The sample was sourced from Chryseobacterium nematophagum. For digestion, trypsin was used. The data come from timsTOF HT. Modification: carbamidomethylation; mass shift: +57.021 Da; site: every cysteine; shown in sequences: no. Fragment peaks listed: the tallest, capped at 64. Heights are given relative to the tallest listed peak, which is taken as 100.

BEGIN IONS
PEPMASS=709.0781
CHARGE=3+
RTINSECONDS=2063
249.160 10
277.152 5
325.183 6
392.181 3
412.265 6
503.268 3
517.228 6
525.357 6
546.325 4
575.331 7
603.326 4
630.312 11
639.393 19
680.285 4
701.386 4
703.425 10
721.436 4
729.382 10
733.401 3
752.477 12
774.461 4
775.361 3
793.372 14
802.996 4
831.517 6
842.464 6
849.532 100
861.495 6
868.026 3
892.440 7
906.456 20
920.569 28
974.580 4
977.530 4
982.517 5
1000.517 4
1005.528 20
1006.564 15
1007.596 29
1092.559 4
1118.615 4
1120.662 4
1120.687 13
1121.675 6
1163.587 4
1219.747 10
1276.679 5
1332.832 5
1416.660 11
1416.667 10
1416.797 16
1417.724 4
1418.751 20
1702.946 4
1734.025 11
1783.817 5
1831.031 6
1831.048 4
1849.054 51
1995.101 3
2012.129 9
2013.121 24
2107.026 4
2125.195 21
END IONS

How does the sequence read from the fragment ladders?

The neutral mass calculated from the precursor m/z 709.0781 and charge 3+ is 2124.212 Da.

Starting from water plus a proton (19.018), the y series reads from the C-terminus:
y 412.265: +393.247 = an open gap
y 525.357: +113.092 = L/I
y 639.393: +114.036 = N
y 752.477: +113.084 = L/I
y 849.532: +97.055 = P
y 920.569: +71.037 = A
y 1007.596: +87.027 = S
y 1120.687: +113.091 = L/I
y 1219.747: +99.060 = V
y 1332.832: +113.085 = L/I
y 1734.025: +401.193 = an open gap
y 1849.054: +115.029 = D
y 2012.129: +163.075 = Y
What is left from the last y ion to MH+: 113.09 = L/I

b series (read from the N-terminus; start 1.007, a proton):
b2 277.152: +276.145 = a gap (could be L/I + Y, in either order)
b3 392.181: +115.029 = D
b 793.372: +401.191 = an open gap
b 906.456: +113.084 = L/I
b 1005.528: +99.072 = V
b 1118.615: +113.087 = L/I
b 1276.679: +158.064 = a gap (could be A + S, or G + T, in either order)

These singly charged ions give only part of the sequence: LYD[401.191 Da]LVLSAPLNL[393.247 Da]. Each L may be isoleucine.

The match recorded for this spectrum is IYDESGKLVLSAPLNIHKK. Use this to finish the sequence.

The gap of 401.191 is ESGK, calculated 401.191.
The gap of 393.247 is HKK, calculated 393.249.
Total: 2124.194 Da calculated, 2124.212 Da from the precursor.

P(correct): 99%
Explained peaks:
ion	m/z
a(2)	249.160
b(2)	277.152
b(3)	392.181
y(3)	412.265
b(9)++	503.268
y(4)	525.357
int. PLNIH	575.331
b(11)++	603.326
y(5)	639.393
int. PLNIHK	703.425
y(6)	752.477
b(7)-H2O	775.361
b(7)	793.372
y(15)++	802.996
y(7)	849.532
b(8)	906.456
y(8)	920.569
a(9)	977.530
b(9)	1005.528
y(18)++	1006.564
y(9)	1007.596
b(10)	1118.615
y(10)	1120.687
y(11)	1219.747
b(12)	1276.679
y(12)	1332.832
y(16)	1734.025
y(17)-H2O	1831.048
y(17)	1849.054
y(18)-NH3	1995.101
y(18)	2012.129
prec	2125.195